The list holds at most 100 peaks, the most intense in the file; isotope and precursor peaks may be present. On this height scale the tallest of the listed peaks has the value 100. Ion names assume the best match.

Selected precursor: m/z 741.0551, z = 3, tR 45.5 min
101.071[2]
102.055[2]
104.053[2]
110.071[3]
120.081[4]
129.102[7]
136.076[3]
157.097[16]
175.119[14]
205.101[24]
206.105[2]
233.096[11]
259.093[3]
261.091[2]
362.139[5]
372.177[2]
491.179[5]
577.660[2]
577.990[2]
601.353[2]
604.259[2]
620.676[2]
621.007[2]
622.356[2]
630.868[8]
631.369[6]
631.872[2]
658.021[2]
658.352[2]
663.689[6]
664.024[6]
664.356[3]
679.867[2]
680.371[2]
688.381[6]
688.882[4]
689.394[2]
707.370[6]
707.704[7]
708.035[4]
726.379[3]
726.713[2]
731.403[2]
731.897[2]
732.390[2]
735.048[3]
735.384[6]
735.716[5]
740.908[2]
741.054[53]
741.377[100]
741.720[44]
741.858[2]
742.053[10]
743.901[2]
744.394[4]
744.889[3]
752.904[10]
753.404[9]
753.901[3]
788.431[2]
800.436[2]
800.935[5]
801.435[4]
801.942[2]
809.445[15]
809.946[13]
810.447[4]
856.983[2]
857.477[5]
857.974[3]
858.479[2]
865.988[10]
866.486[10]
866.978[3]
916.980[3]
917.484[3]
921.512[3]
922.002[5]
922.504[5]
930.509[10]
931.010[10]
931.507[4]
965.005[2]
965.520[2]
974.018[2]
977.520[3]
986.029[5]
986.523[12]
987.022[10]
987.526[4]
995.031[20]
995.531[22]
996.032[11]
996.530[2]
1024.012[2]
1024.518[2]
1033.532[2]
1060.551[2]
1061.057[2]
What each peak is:
mz,ion
175.119,y1 +R
601.353,y5
630.868,y10++
688.381,y11++ +D
752.904,y12++ +E
809.445,y13++ +L
865.988,y14++ +L
930.509,y15++ +E
620.676,y15+++
995.031,y16++ +E
663.689,y16+++
1060.551,y17++ +M
707.370,y17+++
233.096,b2 +TM
362.139,b3 +E
491.179,b4 +E
1024.012,b17++
622.356,y10-NH3++
679.867,y11-NH3++
743.901,y12-H2O++
744.394,y12-NH3++
800.436,y13-H2O++
800.935,y13-NH3++
856.983,y14-H2O++
857.477,y14-NH3++
921.512,y15-H2O++
922.002,y15-NH3++
986.029,y16-H2O++
986.523,y16-NH3++
205.101,a2
735.048,p-H2O+++
735.384,p-NH3+++
741.054,p+++
259.093,internal EE
261.091,internal ME
372.177,internal EEL
101.071,imm Q
102.055,imm E
104.053,imm M
136.076,imm Y
206.105,a2 M+1
621.007,y15+++ M+1
631.369,y10++ M+1
631.872,y10++ M+2
664.024,y16+++ M+1
664.356,y16+++ M+2
680.371,y11-NH3++ M+1
688.882,y11++ M+1
707.704,y17+++ M+1
708.035,y17+++ M+2
735.716,p-NH3+++ M+1
744.889,y12-NH3++ M+1
753.404,y12++ M+1
753.901,y12++ M+2
801.435,y13-NH3++ M+1
801.942,y13-NH3++ M+2
809.946,y13++ M+1
810.447,y13++ M+2
857.974,y14-NH3++ M+1
858.479,y14-NH3++ M+2
866.486,y14++ M+1
922.504,y15-NH3++ M+1
931.010,y15++ M+1
931.507,y15++ M+2
987.022,y16-NH3++ M+1
987.526,y16-NH3++ M+2
995.531,y16++ M+1
996.032,y16++ M+2
996.530,y16++ M+3
1024.518,b17++ M+1
1061.057,y17++ M+1
What it could be:
1) TMEELLEDYNRLIAQARR, 99%
Modified residues: none
Chemical formula: C94H157N29O31S
Calculated mass: 2220.1321 Da
Error: +5.1 ppm
Bond coverage: 10 of 17
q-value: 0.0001
Protein's organism: Akkermansia muciniphila
Neutral mass: 2220.143 Da

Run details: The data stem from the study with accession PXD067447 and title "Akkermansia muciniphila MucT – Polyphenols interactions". Sample source (organism): Akkermansia muciniphila ATCC BAA-835. Recorded for this sample: strain: MucT (ATCC BAA-835); material: cells; medium: basal medium; treatment: vehicle control; time: 12 h. The peptides come from proteins digested with trypsin. Mass spectrometer: Orbitrap Exploris 480. Fragmentation method: HCD.